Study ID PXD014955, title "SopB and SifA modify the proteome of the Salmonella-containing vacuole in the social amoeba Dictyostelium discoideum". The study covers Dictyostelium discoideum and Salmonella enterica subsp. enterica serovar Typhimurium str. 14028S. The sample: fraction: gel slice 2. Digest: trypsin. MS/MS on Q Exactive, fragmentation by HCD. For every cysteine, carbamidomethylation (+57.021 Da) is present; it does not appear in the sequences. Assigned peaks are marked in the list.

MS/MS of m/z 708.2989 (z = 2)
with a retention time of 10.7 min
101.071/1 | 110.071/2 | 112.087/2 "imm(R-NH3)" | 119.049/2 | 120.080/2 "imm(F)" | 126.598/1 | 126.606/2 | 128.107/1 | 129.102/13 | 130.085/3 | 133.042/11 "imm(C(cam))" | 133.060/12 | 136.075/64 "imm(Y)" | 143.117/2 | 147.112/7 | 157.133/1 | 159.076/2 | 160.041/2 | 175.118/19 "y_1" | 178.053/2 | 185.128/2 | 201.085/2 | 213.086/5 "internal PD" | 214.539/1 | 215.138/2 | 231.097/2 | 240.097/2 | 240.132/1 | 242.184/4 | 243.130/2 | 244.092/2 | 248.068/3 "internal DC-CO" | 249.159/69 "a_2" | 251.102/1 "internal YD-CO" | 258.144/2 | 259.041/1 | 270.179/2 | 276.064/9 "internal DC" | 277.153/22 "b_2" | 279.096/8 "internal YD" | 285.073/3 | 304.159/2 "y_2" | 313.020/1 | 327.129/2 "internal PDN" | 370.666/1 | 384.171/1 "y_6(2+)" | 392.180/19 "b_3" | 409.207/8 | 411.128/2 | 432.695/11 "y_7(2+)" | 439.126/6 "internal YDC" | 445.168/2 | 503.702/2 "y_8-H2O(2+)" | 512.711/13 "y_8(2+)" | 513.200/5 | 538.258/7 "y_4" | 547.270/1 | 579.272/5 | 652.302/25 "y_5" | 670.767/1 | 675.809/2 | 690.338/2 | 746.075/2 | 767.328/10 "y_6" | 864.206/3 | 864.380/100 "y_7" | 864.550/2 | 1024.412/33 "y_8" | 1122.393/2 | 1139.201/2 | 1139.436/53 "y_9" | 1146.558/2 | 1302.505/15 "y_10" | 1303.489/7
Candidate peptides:
1. IYDCPDNSFER | 0.99
Mods: only the fixed ones
Formula: C60H86N16O22S
Precursor error: +0.6 ppm
Matched intensity: 80%
Bond coverage: 9 of 10
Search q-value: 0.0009
Protein match: Vacuolar proton translocating ATPase 100 kDa subunit (vatM, Q54E04)
Residues: 258-268
Taxon: Dictyostelium discoideum
Measured neutral mass: 1414.583 Da
Termini: one end was not made by the enzyme